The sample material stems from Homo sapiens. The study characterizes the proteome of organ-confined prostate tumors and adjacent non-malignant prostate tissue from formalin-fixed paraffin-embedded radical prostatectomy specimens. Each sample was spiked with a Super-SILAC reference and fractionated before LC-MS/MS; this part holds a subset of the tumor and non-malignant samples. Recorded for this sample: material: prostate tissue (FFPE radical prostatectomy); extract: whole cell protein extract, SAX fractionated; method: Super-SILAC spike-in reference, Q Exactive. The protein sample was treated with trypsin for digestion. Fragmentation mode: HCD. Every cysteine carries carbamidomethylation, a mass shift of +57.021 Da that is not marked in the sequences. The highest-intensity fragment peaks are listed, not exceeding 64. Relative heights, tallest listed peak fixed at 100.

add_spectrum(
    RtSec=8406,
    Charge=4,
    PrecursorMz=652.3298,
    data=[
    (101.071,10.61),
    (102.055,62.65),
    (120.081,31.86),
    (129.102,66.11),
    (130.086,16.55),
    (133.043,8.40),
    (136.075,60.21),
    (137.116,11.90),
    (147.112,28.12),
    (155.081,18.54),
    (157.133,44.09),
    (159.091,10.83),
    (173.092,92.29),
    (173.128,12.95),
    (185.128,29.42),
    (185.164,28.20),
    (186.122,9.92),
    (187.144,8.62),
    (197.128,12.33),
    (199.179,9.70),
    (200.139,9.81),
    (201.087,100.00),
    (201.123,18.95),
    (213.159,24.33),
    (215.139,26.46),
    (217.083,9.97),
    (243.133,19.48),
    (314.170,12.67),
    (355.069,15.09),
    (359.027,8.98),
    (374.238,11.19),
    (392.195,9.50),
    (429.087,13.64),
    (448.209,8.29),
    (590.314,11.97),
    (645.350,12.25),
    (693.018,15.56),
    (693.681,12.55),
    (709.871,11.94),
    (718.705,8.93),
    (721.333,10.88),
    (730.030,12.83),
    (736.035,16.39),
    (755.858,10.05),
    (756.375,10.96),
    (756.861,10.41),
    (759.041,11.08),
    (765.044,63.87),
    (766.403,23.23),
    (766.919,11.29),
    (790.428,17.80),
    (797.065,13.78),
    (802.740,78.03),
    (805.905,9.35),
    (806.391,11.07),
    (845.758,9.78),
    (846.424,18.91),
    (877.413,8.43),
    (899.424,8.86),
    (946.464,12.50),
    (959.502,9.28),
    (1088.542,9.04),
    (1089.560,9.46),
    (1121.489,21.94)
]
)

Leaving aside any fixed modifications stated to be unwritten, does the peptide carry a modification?
Yes - deamidation on N20.

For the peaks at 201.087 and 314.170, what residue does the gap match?
Between the peaks lies a gap of 113.083, matching leucine or isoleucine (L/I), for which the residue mass is 113.084.

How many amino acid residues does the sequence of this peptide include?
23 residues.

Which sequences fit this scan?
1) AELSEGKCAELEEELKTVTN[Deamidated]NLK [highly likely]
2) AELSEGKCAELEEELKTVTNN[Deamidated]LK [less likely]

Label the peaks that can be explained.
201.087 = b2 | 173.092 = a2 | 802.740 = y21^3+ | 129.102 = y1-18 | 765.044 = y20^3+ | 102.055 = immonium E | 147.112 = y1 | 790.428 = y7 | 130.086 = y1-17 | 736.035 = y19^3+ | 693.018 = y18^3+ | 314.170 = b3 | 946.464 = y16^2+ | 645.350 = y11^2+ | 590.314 = y5 | 709.871 = y12^2+ | 374.238 = y3 | 845.758 = y22^3+ | 133.043 = immonium C(cam)

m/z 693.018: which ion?
m/z 693.018 is assigned as y18^3+, that is, the last 18 residues (GKCAELEEELKTVTNNLK), charge 3+.

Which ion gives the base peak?
Peak m/z 201.087 -> b2: the first 2 residues (AE), charge 1+.

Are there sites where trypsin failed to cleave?
2 (after K7 and K16).